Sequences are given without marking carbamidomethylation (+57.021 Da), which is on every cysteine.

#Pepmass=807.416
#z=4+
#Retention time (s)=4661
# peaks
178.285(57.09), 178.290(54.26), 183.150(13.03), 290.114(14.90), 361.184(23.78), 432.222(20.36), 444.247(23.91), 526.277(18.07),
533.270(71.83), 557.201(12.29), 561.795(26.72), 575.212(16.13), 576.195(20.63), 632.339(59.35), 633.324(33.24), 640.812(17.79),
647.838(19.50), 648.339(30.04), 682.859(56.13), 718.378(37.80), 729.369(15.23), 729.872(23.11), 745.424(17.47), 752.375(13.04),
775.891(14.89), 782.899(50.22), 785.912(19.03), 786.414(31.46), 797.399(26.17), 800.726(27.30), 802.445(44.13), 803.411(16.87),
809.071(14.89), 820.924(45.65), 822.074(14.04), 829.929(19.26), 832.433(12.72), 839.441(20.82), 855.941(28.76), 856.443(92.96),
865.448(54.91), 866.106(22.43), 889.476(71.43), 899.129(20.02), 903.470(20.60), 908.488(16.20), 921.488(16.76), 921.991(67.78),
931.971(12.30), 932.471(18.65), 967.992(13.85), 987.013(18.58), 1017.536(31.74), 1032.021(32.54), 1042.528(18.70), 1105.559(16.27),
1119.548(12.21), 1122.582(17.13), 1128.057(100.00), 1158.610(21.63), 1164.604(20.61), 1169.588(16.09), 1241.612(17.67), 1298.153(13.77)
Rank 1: KHEIISEAE[Methyl]AE[Methyl]VAEIQEQFQSGLVTAGER (0.60); else KHE[Methyl]IISEAEAE[Methyl]VAEIQEQFQSGLVTAGER (0.10); else KHEIISE[Methyl]AEAE[Methyl]VAEIQEQFQSGLVTAGER (0.10); else anything else (0.20)
The fragments leave the site open.
From protein: DNA-directed RNA polymerase subunit beta' (rpoC, P0A8T8)
Taxon: Escherichia coli
Precursor neutral mass: 3225.635 Da
Ion assignments under the best match: 361.184 y3 | 432.222 y4 | 533.270 y5 | 632.339 y6 | 745.424 y7 | 802.445 y8 | 889.476 y9 | 1017.536 y10 | 1164.604 y11 | 931.971 y17^2 | 908.488 b8 | 526.277 b9^2 | 1122.582 b10 | 561.795 b10^2 | 633.324 b11^2 | 682.859 b12^2 | 718.378 b13^2 | 782.899 b14^2 | 839.441 b15^2 | 903.470 b16^2 | 967.992 b17^2 | 1032.021 b18^2 | 1105.559 b19^2 | 1169.588 b20^2 | 809.071 b21^3 | 1241.612 b22^2 | 1298.153 b23^2 | 932.471 b25^3

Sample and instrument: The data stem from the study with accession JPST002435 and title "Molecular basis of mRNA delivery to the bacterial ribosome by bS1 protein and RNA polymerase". In terms of species, the sample is from Escherichia coli. Experimental condition: fraction: peptide SEC fraction 5. Proteins were digested with trypsin. The spectra come from Orbitrap Fusion Lumos, and fragmentation was by HCD.